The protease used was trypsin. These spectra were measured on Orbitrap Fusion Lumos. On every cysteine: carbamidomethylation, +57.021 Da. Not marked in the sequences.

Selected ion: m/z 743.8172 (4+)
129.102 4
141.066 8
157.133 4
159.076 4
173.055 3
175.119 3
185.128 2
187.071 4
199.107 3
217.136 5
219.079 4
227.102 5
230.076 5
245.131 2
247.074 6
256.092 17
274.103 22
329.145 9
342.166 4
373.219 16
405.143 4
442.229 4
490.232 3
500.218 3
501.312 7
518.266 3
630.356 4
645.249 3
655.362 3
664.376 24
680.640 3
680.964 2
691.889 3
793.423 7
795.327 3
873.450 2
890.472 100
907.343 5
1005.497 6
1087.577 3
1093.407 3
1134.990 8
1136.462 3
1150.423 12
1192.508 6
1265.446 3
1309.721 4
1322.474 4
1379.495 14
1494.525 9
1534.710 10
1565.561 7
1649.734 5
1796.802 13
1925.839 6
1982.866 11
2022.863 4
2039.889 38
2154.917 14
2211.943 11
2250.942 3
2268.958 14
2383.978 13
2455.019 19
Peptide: GTDMLADGGDGGEFDREDEDPEYKPTR, probability 99%
Mods: none; Formula: C122H182N34O51S; Calculated monoisotopic mass: 2971.2414 Da; Intensity explained: 80%; Cleavages seen: 21 of 26
Ion assignments: 141.07: b2-H2O, 157.13: internal-LA-CO, 159.08: b2, 173.06: internal-DG, 175.12: y1, 185.13: internal-LA, 187.07: internal-AD, 199.11: internal-PT, 217.14: internal-ML-CO, 219.08: internal-DM-CO, 227.10: internal-PE, 230.08: internal-DGG, 245.13: internal-ML, 247.07: internal-DM, 256.09: b3-H2O, 274.10: b3, 373.22: y3, 405.14: b4, 500.22: b5-H2O, 501.31: y4, 664.38: y5, 680.64: y17(3+), 793.42: y6, 795.33: y21(3+), 873.45: y7-NH3, 890.47: y7, 1005.50: y8, 1134.99: y20(2+), 1534.71: y12, 1649.73: y13, 1796.80: y14, 1925.84: y15, 1982.87: y16, 2022.86: y17-NH3, 2039.89: y17, 2154.92: y18, 2211.94: y19, 2250.94: y20-H2O, 2268.96: y20, 2383.98: y21, 2455.02: y22